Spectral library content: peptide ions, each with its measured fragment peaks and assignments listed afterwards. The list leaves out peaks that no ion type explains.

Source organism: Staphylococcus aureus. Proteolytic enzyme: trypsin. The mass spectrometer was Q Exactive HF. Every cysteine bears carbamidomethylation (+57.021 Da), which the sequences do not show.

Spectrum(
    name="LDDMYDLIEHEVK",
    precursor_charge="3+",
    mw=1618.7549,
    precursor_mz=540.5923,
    mass_to_charge=np.array([129.102, 130.086, 136.076, 147.113, 201.124, 203.066, 219.080, 229.118, 231.061, 239.114, 246.181, 247.075, 249.098, 251.103, 267.108, 279.098, 344.145, 348.167, 357.213, 362.102, 366.178, 375.223, 378.141, 380.193, 392.182, 396.152, 410.138, 494.272, 495.220, 509.236, 512.283, 525.167, 623.314, 641.325, 754.409, 867.494, 982.521, 1145.584]),
    relInt=np.array([27, 28, 100, 37, 59, 15, 55, 40, 39, 12, 17, 24, 25, 11, 67, 28, 38, 15, 23, 21, 16, 15, 23, 15, 13, 48, 23, 9, 19, 31, 53, 10, 19, 49, 46, 28, 43, 19]),
    assignment=["y(1)-H2O", "y(1)-NH3", "immonium Y", "y(1)", "a(2)", "internal DD-CO", "internal DM-CO", "b(2)", "internal DD", "internal EH-CO", "y(2)", "internal DM", "internal EH-H2O", "internal YD-CO", "internal EH", "internal YD", "b(3)", "internal HEV-H2O", "y(3)-H2O", "internal DDM", "internal HEV", "y(3)", "internal EHE-H2O", "internal IEH", "internal YDL", "internal EHE", "internal DMY", "y(4)-H2O", "internal EHEV", "internal IEHE", "y(4)", "internal DDMY", "y(5)-H2O", "y(5)", "y(6)", "y(7)", "y(8)", "y(9)"]
)
Confidence: very strong

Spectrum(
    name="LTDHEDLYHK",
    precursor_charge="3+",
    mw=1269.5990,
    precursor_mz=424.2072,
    mass_to_charge=np.array([110.072, 129.103, 130.087, 136.076, 147.113, 187.144, 266.162, 284.172, 336.130, 354.141, 382.136, 471.228, 711.295]),
    relInt=np.array([100, 50, 31, 18, 41, 4, 10, 10, 3, 6, 6, 6, 6]),
    assignment=["immonium H", "y(1)-H2O", "y(1)-NH3", "immonium Y", "y(1)", "a(2)", "y(2)-H2O", "y(2)", "internal TDH-H2O", "internal TDH", "internal DHE", "y(7)^2+", "b(6)"]
)
Confidence: very strong

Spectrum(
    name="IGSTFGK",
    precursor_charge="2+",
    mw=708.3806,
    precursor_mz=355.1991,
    mass_to_charge=np.array([60.045, 74.061, 84.081, 86.097, 120.081, 129.102, 130.086, 143.118, 147.113, 171.113, 186.124, 204.134, 240.134, 351.203, 596.304]),
    relInt=np.array([3, 15, 40, 100, 38, 30, 27, 3, 29, 4, 4, 15, 4, 6, 3]),
    assignment=["immonium S", "immonium T", "immonium K-NH3", "immonium L/I", "immonium F", "y(1)-H2O", "y(1)-NH3", "a(2)", "y(1)", "b(2)", "y(2)-H2O", "y(2)", "b(3)-H2O", "y(3)", "y(6)"]
)
Confidence: very strong